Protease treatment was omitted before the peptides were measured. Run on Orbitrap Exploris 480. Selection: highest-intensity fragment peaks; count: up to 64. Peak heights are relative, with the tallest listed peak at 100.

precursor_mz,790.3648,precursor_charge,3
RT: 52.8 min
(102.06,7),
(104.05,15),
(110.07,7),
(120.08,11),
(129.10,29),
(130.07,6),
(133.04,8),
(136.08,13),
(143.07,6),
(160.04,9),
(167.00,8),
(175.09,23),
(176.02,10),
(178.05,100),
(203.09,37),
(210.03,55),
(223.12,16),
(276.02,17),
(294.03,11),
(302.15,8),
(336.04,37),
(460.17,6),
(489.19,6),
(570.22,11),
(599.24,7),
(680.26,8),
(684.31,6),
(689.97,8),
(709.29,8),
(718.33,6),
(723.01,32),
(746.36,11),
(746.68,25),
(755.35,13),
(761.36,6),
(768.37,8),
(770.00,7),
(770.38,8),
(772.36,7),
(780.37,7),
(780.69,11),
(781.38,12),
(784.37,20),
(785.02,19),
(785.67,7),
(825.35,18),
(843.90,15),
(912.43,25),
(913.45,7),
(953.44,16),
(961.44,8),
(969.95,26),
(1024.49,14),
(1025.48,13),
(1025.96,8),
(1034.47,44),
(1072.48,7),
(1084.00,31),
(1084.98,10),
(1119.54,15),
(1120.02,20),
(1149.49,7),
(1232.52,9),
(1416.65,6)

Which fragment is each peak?
y7 825.35, y8 953.44, y9 1024.49, y14(2+) 843.90, y15(2+) 912.43, y16(2+) 969.95, y17(2+) 1034.47, y18(2+) 1084.00, y18(3+) 723.01, y19(2+) 1119.54, y19(3+) 746.68, b2 203.09, b3 302.15, b9 1072.48, b10 1232.52, b12 1416.65, y13-H2O(2+) 761.36, y16-NH3(2+) 961.44, y17-NH3(2+) 1025.96, a2 175.09, prec-H2O(3+) 784.37, Imm-E 102.06, Imm-M 104.05, Imm-H 110.07, Imm-F 120.08, Imm-C(cam) 133.04

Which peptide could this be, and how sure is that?
#1 MAVEDHFELC[+57.0215]LAKC[+57.0215]RTSSQS | 0.99